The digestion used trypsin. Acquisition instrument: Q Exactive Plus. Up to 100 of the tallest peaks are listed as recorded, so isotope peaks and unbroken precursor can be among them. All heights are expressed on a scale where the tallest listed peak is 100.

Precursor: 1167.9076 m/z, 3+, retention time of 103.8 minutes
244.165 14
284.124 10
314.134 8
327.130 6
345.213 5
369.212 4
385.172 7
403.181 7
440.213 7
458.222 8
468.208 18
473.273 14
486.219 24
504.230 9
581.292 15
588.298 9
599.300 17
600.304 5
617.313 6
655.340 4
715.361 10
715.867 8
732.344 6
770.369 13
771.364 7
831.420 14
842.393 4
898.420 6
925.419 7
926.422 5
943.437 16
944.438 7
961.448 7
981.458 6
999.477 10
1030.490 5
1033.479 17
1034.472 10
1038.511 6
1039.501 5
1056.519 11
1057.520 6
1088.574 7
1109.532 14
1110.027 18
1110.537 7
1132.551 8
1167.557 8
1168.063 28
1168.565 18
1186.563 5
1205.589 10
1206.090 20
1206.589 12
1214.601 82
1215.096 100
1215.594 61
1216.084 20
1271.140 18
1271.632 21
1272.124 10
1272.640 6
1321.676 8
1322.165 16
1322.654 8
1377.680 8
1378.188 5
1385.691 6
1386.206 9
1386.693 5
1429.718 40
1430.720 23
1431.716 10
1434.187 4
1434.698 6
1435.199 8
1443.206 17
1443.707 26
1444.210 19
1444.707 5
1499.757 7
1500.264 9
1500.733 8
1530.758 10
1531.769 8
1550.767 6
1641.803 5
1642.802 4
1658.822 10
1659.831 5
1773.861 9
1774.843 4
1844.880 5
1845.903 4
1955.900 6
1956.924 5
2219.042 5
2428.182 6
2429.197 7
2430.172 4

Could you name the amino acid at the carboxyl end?
Lysine, i.e. K.

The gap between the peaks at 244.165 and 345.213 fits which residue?
The gap amounts to 101.048; the matching residue is threonine (T) at residue mass 101.048.

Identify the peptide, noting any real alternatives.
ATETTIDQTLPIGTSQADQTPSLVSDKDDQTPK
Certainty: very strong, 99%

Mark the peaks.
244.165 (y2) | 345.213 (y3) | 473.273 (y4) | 588.298 (y5) | 831.420 (y7) | 1033.479 (y9) | 1132.551 (y10) | 1429.718 (y13) | 715.361 (y13(2+)) | 1530.758 (y14) | 1658.822 (y15) | 1773.861 (y16) | 1844.880 (y17) | 1030.490 (y19(2+)) | 1109.532 (y21(2+)) | 2428.182 (y23) | 1214.601 (y23(2+)) | 1271.140 (y24(2+)) | 1321.676 (y25(2+)) | 1385.691 (y26(2+)) | 1443.206 (y27(2+)) | 1499.757 (y28(2+)) | 403.181 (b4) | 504.230 (b5) | 617.313 (b6) | 732.344 (b7) | 961.448 (b9) | 1641.803 (y15-NH3) | 1955.900 (y18-NH3) | 1205.589 (y23-H2O(2+)) | 1206.090 (y23-NH3(2+)) | 1434.187 (y27-H2O(2+)) | 284.124 (b3-H2O) | 385.172 (b4-H2O) | 486.219 (b5-H2O) | 599.300 (b6-H2O) | 842.393 (b8-H2O) | 943.437 (b9-H2O) | 1056.519 (b10-H2O) | 369.212 (internal PIGT) | 458.222 (internal TIDQ) | 600.304 (b6-H2O M+1) | 715.867 (y13(2+) M+1) | 944.438 (b9-H2O M+1) | 1057.520 (b10-H2O M+1) | 1110.027 (y21(2+) M+1) | 1110.537 (y21(2+) M+2) | 1206.589 (y23-NH3(2+) M+1) | 1215.096 (y23(2+) M+1) | 1215.594 (y23(2+) M+2) | 1271.632 (y24(2+) M+1) | 1272.124 (y24(2+) M+2) | 1430.720 (y13 M+1) | 1431.716 (y13 M+2) | 1434.698 (y27-H2O(2+) M+1) | 1435.199 (y27-H2O(2+) M+2) | 1443.707 (y27(2+) M+1) | 1444.210 (y27(2+) M+2) | 1444.707 (y27(2+) M+3) | 1500.264 (y28(2+) M+1) | 1531.769 (y14 M+1) | 1642.802 (y15-NH3 M+1) | 1659.831 (y15 M+1) | 2429.197 (y23 M+1)

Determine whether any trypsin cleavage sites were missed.
The peptide has 1, after K27.

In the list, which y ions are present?
y2, y3, y4, y5, y7, y9, y10, y13, y14, y15, y16, y17, y19, y21, y23, y24, y25, y26, y27 and y28.

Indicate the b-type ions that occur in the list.
b4, b5, b6, b7 and b9.

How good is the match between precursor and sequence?
Since the calculated m/z is 1167.9075, the error works out to +0.1 ppm.